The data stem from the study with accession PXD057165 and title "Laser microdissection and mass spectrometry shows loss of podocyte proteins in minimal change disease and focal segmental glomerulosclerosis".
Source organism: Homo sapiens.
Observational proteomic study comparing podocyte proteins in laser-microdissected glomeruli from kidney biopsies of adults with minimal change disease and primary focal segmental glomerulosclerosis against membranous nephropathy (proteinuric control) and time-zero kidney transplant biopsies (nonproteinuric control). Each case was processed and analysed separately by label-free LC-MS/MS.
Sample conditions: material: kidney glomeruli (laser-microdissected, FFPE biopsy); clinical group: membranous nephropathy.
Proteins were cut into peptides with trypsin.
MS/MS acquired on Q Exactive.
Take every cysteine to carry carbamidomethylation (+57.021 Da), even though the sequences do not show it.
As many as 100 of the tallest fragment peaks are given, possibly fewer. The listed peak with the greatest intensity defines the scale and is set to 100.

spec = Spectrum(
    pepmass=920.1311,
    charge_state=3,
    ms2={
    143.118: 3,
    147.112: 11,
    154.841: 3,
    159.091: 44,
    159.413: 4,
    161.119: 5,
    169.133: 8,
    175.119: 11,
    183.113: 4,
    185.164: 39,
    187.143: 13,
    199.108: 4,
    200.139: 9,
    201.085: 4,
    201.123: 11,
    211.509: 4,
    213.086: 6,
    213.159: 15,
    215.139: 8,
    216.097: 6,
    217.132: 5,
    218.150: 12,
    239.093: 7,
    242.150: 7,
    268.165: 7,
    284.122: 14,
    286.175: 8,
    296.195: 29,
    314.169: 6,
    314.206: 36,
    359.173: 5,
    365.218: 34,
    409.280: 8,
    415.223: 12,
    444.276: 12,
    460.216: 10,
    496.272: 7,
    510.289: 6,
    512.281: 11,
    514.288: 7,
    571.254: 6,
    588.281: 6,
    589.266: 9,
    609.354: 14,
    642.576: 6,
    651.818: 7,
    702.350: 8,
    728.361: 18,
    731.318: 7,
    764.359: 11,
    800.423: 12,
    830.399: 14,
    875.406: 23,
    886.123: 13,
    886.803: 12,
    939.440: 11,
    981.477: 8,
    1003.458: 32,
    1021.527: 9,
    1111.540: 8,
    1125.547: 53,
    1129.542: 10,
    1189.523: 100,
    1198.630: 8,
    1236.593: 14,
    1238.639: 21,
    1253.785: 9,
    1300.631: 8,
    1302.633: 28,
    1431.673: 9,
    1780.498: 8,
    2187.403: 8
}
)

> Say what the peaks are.
mz,ion
147.112,y1+
218.150,y2+
365.218,y3+
183.113,y3++
512.281,y4+
728.361,y6+
875.406,y7+
1003.458,y8+
1189.523,y9+
1302.633,y10+
651.818,y10++
213.159,b2+
314.206,b3+
200.139,y2-H2O+
201.123,y2-NH3+
296.195,b3-H2O+
409.280,b4-H2O+
609.354,b6-H2O+
185.164,a2+
187.143,internal TI-CO
201.085,internal AE
215.139,internal TI
216.097,internal NT
242.150,internal LQ
268.165,internal TIA-H2O
286.175,internal TIA
314.169,internal IAE
359.173,internal PFN
460.216,internal PFNT
589.266,internal PFNTE
159.091,imm(W)

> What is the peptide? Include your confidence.
IVTIAEPFNTELQLWQM(+15.99)ESFFAK
How sure: 99%

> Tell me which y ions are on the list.
y1, y2, y3, y4, y6, y7, y8, y9 and y10.